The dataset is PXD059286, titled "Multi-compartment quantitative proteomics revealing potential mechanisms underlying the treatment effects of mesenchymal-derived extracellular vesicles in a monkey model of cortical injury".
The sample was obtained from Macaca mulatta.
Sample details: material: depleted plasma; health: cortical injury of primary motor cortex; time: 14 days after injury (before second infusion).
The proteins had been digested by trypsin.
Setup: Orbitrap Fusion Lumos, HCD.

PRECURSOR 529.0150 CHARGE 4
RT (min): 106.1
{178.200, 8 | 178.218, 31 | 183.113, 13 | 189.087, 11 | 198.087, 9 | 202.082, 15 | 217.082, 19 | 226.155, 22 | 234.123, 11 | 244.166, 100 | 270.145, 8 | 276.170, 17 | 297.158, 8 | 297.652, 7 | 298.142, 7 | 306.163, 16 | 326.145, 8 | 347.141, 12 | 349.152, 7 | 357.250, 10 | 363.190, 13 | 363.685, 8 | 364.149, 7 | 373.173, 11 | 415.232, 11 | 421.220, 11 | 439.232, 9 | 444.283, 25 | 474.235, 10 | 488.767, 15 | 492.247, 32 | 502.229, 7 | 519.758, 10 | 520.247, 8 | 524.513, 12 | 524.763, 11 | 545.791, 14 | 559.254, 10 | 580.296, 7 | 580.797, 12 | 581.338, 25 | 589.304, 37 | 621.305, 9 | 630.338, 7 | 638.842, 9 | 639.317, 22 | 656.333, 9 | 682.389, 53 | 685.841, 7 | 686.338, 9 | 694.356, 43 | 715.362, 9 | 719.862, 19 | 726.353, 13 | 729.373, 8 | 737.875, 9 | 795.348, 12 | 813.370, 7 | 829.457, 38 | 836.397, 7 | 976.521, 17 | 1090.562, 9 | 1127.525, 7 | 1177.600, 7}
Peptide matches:
- FKSEFSQ[Ammonia-loss]VSNFFTHSLPK (90%)
Molecular formula: C100H141N23O28
Theoretical neutral mass: 2112.0316 Da
Protein's organism: Macaca mulatta
Neutral mass: 2112.031 Da
Residues whose order the peaks leave open: F1-K2, S3-E4, P17-K18
What each peak is: y2 +PK (244.166); y3 +L (357.250); y4 +S (444.283); y5 +H (581.338); y6 +T (682.389); y7 +F (829.457); y7++ (415.232); y8 +F (976.521); y8++ (488.767); y9 +N (1090.562); y9++ (545.791); y10 +S (1177.600); y10++ (589.304); y11++ +V (638.842); y12++ +Q[Ammonia-loss] (694.356); y13++ +S (737.875); b2 +FK (276.170); b4 +SE (492.247); b5 +F (639.317); b6 +S (726.353); y2-H2O (226.155); y10-H2O++ (580.296); y10-NH3++ (580.797); y12-NH3++ (685.841); b4-H2O (474.235); b5-H2O (621.305); p-H2O++++ (524.513); p-NH3++++ (524.763); internal-SE-CO (189.087); internal-SN (202.082); internal-SE (217.082); internal-SQ[Ammonia-loss]V (298.142); internal-THS (326.145); internal-SNF (349.152); internal-SEF (364.149); internal-THSL (439.232); y12-NH3++ isotope (686.338)